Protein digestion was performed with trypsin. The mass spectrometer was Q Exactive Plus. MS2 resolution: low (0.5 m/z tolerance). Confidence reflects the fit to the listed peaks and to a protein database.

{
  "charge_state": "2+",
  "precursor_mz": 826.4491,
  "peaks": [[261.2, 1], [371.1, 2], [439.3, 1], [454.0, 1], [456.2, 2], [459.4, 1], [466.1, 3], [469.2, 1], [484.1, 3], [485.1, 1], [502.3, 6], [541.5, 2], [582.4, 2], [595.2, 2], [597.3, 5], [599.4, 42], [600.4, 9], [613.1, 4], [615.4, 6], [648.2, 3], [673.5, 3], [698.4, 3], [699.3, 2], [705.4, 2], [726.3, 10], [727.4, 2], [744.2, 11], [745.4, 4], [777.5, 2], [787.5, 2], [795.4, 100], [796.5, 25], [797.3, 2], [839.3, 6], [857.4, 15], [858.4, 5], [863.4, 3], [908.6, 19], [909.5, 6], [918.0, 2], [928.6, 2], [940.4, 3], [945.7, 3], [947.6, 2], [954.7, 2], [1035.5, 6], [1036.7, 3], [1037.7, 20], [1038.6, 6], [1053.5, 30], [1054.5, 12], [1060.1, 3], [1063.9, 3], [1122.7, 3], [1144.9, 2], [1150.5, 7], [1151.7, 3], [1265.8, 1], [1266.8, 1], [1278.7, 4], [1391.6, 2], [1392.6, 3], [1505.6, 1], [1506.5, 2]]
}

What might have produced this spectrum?
#1 LEGSDIEIPVPQLNK, probability 0.99

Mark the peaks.
261.2 = y2, 599.4 = y5, 698.4 = y6, 795.4 = y7, 908.6 = y8, 1037.7 = y9, 705.4 = y13 2+, 615.4 = b6, 744.2 = b7, 857.4 = b8, 1053.5 = b10, 1278.7 = b12, 582.4 = y5-NH3, 1392.6 = y13-NH3, 484.1 = b5-H2O, 597.3 = b6-H2O, 726.3 = b7-H2O, 839.3 = b8-H2O, 1035.5 = b10-H2O, 600.4 = y5 M+1, 727.4 = b7-H2O M+1, 745.4 = b7 M+1, 796.5 = y7 M+1, 858.4 = b8 M+1, 909.5 = y8 M+1, 1036.7 = b10-H2O M+1, 1038.6 = y9 M+1, 1054.5 = b10 M+1

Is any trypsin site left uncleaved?
It has none.